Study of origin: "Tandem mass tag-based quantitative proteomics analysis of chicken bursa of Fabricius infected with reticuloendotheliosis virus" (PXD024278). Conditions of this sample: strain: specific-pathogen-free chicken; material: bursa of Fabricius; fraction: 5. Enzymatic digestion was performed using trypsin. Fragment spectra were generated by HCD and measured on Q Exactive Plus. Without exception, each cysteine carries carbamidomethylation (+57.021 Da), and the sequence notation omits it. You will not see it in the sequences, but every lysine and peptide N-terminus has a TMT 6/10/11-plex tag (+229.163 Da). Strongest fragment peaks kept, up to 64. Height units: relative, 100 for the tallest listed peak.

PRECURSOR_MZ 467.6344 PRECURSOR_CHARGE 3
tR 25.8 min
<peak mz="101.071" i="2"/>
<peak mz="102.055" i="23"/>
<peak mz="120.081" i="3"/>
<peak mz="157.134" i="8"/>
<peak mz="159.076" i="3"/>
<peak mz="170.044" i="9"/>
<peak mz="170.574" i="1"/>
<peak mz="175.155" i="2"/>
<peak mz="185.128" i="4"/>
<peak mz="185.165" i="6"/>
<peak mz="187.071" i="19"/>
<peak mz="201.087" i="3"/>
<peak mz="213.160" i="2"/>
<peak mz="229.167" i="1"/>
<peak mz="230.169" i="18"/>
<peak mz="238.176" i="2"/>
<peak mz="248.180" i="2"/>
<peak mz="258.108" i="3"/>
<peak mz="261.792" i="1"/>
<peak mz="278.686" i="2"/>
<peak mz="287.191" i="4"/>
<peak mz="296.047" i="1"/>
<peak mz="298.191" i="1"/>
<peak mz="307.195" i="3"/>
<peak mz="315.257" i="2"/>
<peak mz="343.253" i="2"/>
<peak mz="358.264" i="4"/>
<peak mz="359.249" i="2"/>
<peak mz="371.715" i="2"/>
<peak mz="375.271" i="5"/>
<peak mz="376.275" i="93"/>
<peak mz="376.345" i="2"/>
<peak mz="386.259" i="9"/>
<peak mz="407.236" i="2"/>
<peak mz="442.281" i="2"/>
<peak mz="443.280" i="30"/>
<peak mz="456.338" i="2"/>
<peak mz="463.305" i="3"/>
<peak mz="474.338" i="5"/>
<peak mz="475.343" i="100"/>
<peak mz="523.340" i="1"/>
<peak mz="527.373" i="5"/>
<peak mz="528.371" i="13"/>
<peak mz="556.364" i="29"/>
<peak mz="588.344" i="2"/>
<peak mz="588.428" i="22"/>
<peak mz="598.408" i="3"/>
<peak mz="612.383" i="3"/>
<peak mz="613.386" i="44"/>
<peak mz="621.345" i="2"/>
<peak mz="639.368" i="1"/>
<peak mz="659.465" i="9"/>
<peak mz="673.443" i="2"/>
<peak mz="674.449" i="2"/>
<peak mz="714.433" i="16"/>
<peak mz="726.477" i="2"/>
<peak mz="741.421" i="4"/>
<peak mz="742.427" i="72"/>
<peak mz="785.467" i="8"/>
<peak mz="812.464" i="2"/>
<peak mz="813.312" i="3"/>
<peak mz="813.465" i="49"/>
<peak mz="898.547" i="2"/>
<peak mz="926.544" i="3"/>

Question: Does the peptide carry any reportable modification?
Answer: No, none to report.

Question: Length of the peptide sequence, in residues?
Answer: The peptide is 10 residues long.

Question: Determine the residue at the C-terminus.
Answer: The residue is lysine (K).

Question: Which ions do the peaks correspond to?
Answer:
y(1)+ +K	376.275
y(2)+ +V	475.343
y(2)++	238.176
y(3)+ +L	588.428
y(4)+ +A	659.465
b(1)+ +G	287.191
b(2)+ +V	386.259
b(3)+ +G	443.280
b(4)+ +L	556.364
b(5)+ +G	613.386
b(6)+ +E	742.427
b(7)+ +A	813.465
b(8)+ +L	926.544
y(1)-NH3+	359.249
a(2)+	358.264
a(4)+	528.371
a(6)+	714.433
a(7)+	785.467
a(8)+	898.547
internal-AL-CO	157.134
internal-GE-CO	159.076
internal-AL	185.128
internal-LV-CO	185.165
internal-GE	187.071
internal-EA	201.087
internal-LV	213.160
internal-GEA	258.108
imm(E)	102.055
intact tag	230.169

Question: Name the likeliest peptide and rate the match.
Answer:
* GVGLGEALVK [almost certain]

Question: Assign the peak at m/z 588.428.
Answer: m/z 588.428 is y(3)+: the last 3 residues (LVK), charge 1+.

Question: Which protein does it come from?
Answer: RNA binding motif protein 12B (RBM12B, Q5ZHZ9), residues 461 to 470.

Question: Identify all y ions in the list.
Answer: y1, y2, y3 and y4.

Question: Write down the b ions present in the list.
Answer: b1, b2, b3, b4, b5, b6, b7 and b8.